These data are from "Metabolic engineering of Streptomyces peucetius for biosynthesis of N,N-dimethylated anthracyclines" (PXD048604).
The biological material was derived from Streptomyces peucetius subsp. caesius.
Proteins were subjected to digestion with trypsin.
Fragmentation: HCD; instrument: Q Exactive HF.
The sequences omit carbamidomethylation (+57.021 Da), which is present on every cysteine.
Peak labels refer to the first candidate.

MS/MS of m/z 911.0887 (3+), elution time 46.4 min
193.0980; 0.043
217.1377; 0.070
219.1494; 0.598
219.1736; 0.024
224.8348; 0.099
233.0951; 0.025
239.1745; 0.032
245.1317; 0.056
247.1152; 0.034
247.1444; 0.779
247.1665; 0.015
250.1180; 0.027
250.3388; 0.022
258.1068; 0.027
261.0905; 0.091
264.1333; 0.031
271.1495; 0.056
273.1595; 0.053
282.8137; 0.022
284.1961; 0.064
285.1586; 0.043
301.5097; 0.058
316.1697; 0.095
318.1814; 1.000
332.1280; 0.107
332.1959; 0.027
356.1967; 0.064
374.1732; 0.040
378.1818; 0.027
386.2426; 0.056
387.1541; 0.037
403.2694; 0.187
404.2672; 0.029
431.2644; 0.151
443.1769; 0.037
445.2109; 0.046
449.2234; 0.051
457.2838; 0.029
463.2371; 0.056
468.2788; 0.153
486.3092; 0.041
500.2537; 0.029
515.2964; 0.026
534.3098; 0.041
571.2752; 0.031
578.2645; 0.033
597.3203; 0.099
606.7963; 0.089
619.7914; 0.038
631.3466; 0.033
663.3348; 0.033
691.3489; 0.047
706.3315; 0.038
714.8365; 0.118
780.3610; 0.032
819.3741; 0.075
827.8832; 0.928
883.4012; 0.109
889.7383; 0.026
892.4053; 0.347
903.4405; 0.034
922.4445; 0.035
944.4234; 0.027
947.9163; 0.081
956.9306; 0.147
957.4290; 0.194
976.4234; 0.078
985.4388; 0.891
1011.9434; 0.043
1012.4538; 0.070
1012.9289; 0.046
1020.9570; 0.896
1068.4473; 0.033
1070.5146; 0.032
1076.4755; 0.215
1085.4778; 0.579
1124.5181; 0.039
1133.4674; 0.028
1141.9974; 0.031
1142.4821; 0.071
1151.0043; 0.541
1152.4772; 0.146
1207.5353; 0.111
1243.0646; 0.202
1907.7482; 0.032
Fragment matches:
mz,ion
468.28,y3 +HRR
597.32,y4 +E
1070.51,y9
571.28,y10 2+ +A
606.80,y11 2+ +A
714.84,y13 2+ +SE
827.88,y15 2+ +PE
892.41,y16 2+ +E
956.93,y17 2+ +E
985.44,y18 2+ +G
1020.96,y19 2+ +A
1085.48,y20 2+ +E
1151.00,y21 2+ +M
1207.54,y22 2+ +L
1243.06,y23 2+ +A
247.14,b2 +FV
318.18,b3 +A
431.26,b4 +L
691.35,b6 +ME
922.44,y8-NH3
1124.52,y10-NH3
819.37,y15-NH3 2+
883.40,y16-H2O 2+
947.92,y17-H2O 2+
976.42,y18-H2O 2+
1011.94,y19-H2O 2+
1076.48,y20-H2O 2+
1142.00,y21-H2O 2+
1142.48,y21-NH3 2+
219.15,a2
403.27,a4
217.14,LM-CO internal
233.10,ME-CO internal
245.13,LM internal
258.11,EAG internal
261.09,ME internal
284.20,VAL internal
316.17,ALM internal
332.13,MEA internal
374.17,LME internal
387.15,EAGE internal
443.18,EPES internal
445.21,ALME internal
957.43,y17 2+ 13C
1012.45,y19-H2O 2+ 13C
Rank 1: FVALMEAGEEPESEAAMAAAEEHRR
How sure: high, 99%
Precursor error: +2.4 ppm
Share of listed intensity explained: 86%
Bond coverage: 15 of 24
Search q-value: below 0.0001
Precursor neutral mass: 2730.244 Da
Order not fixed by the main ion series: F1-V2, P11-E12, S13-E14, M17-E21, H23-R25